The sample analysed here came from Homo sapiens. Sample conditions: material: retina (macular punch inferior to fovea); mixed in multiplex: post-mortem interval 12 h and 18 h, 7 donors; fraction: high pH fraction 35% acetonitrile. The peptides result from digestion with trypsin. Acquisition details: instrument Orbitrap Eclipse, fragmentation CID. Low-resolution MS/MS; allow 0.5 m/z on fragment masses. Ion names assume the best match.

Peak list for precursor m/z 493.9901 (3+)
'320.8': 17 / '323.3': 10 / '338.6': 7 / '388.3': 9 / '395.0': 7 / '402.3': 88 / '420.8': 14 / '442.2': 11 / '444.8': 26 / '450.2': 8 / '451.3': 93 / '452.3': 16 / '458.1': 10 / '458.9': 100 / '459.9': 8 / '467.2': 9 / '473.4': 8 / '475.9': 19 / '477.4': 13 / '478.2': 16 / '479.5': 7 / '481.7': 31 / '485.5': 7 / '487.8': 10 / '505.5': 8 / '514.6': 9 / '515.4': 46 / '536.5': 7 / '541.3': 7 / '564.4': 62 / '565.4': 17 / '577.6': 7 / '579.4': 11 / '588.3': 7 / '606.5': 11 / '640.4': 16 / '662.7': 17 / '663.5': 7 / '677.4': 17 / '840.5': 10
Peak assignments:
mz,ion
451.3,y1 +K(+304.21)
564.4,y2 +L
677.4,y3 +I
840.5,y4 +Y
420.8,y4++
442.2,b1 +(+304.21)-H
541.3,b2 +V
640.4,b3 +V
320.8,b3++
402.3,b4++ +Y
458.9,b5++ +I
515.4,b6++ +L
452.3,y1 isotope
565.4,y2 isotope
Putative IDs:
#1 (+304.21)-HVVYILK(+304.21): about even
#2 (+304.21)-HVVYLLK(+304.21): about even
Neutral mass: 1478.948 Da